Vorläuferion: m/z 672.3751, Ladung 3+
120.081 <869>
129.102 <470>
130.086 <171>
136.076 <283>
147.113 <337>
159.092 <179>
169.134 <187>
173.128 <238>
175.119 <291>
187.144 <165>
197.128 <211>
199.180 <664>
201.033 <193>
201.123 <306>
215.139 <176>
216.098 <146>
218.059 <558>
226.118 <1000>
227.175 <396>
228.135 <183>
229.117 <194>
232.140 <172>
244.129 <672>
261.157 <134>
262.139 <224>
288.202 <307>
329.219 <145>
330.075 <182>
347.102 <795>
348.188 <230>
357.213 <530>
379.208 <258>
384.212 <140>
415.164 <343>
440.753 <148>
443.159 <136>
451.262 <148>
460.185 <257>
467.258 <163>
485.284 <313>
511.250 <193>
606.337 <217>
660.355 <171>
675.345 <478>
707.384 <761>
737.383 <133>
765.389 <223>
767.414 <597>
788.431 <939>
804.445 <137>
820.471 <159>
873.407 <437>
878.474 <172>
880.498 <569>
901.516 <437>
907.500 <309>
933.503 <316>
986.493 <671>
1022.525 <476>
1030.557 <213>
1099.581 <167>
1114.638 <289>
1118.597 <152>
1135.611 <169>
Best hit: RLSQPAGGLLDSITNIFGR
Confidence in the match: 99%
Modifications: none
Elemental formula: C88H147N27O27
Monoisotopic mass: 2014.0960 Da
Share of listed intensity explained: 32%
Organism: Homo sapiens
Identified fragments:
| m/z | ion |
|---|---|
| 120.081 | Imm-F |
| 175.119 | y1 |
| 226.118 | int PAG |
| 228.135 | int GGL |
| 232.140 | y2 |
| 379.208 | y3 |
| 384.212 | b8^2+ |
| 440.753 | b9^2+ |
| 485.284 | b4 |
| 606.337 | y5 |
| 707.384 | y6 |
| 767.414 | b8 |
| 820.471 | y7 |
| 880.498 | b9 |
| 907.500 | y8 |
| 1022.525 | y9 |
| 1135.611 | y10 |

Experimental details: Organism(s): Homo sapiens. Cells lysed in HEPES/4% SDS; LysC and trypsin digestion; C18 and PGC cleanup; label-free nanoLC on a 50 cm C18 column with a 305 min gradient; Q Exactive or Q Exactive Plus, top-15 data-dependent acquisition. Conditions of this sample: strain: SUM159; material: cancer cells; resistance: MZ1-resistant; extract: total proteome. The enzyme used for digestion was trypsin. Ions fragmented via HCD.